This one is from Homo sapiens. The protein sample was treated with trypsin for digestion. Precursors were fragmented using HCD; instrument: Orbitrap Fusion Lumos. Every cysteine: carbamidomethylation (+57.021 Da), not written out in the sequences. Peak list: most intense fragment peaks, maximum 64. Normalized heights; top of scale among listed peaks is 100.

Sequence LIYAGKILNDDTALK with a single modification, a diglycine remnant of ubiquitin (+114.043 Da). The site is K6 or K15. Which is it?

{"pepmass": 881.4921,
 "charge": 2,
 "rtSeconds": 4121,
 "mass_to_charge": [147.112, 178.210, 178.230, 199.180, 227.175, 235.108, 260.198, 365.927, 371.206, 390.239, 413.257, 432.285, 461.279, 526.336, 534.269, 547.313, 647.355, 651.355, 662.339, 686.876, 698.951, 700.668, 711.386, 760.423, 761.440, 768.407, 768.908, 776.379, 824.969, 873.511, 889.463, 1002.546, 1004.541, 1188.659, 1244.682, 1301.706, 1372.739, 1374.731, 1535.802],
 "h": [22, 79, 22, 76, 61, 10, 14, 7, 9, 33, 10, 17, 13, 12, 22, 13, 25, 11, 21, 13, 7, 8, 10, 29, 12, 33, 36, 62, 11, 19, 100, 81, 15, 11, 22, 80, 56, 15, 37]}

Compatible with b6 at 760.423, y8 at 889.463 and y9 at 1002.546: K6. Not compatible: K15. Site: K6. Peptide: LIYAGK(+114.04)ILNDDTALK.

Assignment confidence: 99%
Identified fragments: 147.112 [y1], 199.180 [a2], 227.175 [b2], 235.108 [int YA], 260.198 [y2], 371.206 [int AGK(+114.04)], 390.239 [b3], 432.285 [y4], 461.279 [b4], 526.336 [int GK(+114.04)IL], 534.269 [int YAGK(+114.04)], 547.313 [y5], 651.355 [y11^2+], 662.339 [y6], 686.876 [y12^2+], 760.423 [b6], 768.407 [y13^2+], 768.908 [y13^2+ isotope], 776.379 [y7], 873.511 [b7], 889.463 [y8], 1002.546 [y9], 1244.682 [y10], 1301.706 [y11], 1372.739 [y12], 1535.802 [y13]